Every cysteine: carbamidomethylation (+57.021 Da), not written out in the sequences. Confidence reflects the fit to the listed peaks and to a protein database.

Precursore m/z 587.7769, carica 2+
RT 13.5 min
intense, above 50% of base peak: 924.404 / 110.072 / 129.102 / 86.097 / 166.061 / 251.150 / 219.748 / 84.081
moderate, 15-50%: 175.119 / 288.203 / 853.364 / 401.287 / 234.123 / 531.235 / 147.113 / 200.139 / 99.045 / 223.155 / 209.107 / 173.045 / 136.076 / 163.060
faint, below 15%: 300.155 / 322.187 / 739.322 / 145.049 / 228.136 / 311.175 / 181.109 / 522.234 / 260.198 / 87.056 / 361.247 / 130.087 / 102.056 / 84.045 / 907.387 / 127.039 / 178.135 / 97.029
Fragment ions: 175.119 is y1 +R | 739.322 is y6 | 853.364 is y7 +N | 924.404 is y8 +A | 531.235 is y9++ +H | 251.150 is b2 +IH | 322.187 is b3 +A | 522.234 is y9-H2O++ | 223.155 is a2 | 86.097 is L/I immonium | 87.056 is N immonium | 110.072 is H immonium
Sequences that fit: {"IHANTMNMSR": 0.99}
Modifications: none
Formula: C46H79N17O15S2
Explained intensity: 44%
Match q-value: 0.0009
Source protein: 26S protease regulatory subunit 7, putative (PF3D7_1311500, Q8IEK3)
Organism: Plasmodium falciparum
Order not shown by the fragments: T5-S9

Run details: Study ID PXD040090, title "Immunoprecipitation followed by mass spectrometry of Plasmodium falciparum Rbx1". Sample source (organism): Plasmodium falciparum 3D7. Interaction partners of the Plasmodium falciparum RING-box protein Rbx1 were identified by Myc-Trap immunoprecipitation from parasites episomally expressing myc-tagged PfRbx1. Wild type D10 parasites processed the same way served as the control, with three experiments each. Conditions of this sample: genotype: episomal PfRbx1-myc expression; treatment: Myc-Trap immunoprecipitation; extract: anti-Myc immunoprecipitate eluate. The proteins underwent trypsin digestion. Spectra were acquired by HCD fragmentation; the instrument was Q Exactive HF.